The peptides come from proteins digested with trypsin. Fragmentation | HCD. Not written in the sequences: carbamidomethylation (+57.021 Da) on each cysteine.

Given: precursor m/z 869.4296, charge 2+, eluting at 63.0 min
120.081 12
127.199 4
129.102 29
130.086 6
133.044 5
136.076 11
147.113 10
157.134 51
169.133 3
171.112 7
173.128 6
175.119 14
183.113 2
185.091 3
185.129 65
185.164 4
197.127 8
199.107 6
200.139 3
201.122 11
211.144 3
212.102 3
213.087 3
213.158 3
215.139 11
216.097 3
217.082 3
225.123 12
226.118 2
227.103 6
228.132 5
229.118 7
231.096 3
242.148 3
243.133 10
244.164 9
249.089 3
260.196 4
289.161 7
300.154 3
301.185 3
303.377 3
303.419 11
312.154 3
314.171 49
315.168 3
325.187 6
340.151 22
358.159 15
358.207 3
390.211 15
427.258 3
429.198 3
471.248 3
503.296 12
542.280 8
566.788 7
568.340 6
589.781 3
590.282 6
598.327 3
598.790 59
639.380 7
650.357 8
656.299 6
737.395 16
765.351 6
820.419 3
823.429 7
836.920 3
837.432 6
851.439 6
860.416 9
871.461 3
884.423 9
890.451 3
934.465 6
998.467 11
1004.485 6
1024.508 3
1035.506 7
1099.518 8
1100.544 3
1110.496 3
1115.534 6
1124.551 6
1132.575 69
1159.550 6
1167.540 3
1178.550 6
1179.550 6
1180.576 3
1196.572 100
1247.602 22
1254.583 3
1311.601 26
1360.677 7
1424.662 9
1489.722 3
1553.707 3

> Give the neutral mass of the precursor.
First m/z − 1.00728, then × 2: 1736.845 Da.

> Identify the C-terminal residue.
Residue: arginine (R).

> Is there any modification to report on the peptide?
Yes. Mods: oxidation on M9.

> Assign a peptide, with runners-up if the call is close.
AIELDPTNM(+15.99)SFLTNR
Estimated confidence: high, 99%
Other contenders: -

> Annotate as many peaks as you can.
y10	1196.57
y10-CH4SO	1132.58
b2	185.13
y10^2	598.79
a2	157.13
b3	314.17
y11	1311.60
internal ELD-H2O	340.15
y11-CH4SO	1247.60
y6	737.40
y3	390.21
internal ELD	358.16
y1	175.12
internal IE-H2O	225.12
imm F	120.08
y4	503.30
internal LD-CO	201.12
internal LT	215.14
y8	998.47
internal IE	243.13
y7	884.42
y12	1424.66
parent-H2O^2	860.42
b5	542.28
internal LT-H2O	197.13
y5	650.36
y9	1099.52
y12-CH4SO	1360.68
y2	289.16
y10-CH4SO^2	566.79
internal PT-CO	171.11
internal LD	229.12
y10-NH3	1179.55
y10-H2O	1178.55
internal PT	199.11
y10-NH3^2	590.28
parent-CH4SO^2	837.43
y11^2	656.30
y13	1553.71
b4	427.26
internal TN	216.10
internal DP	213.09
internal DP-CO	185.09
y13-CH4SO	1489.72
internal IELD	471.25
y10-H2O^2	589.78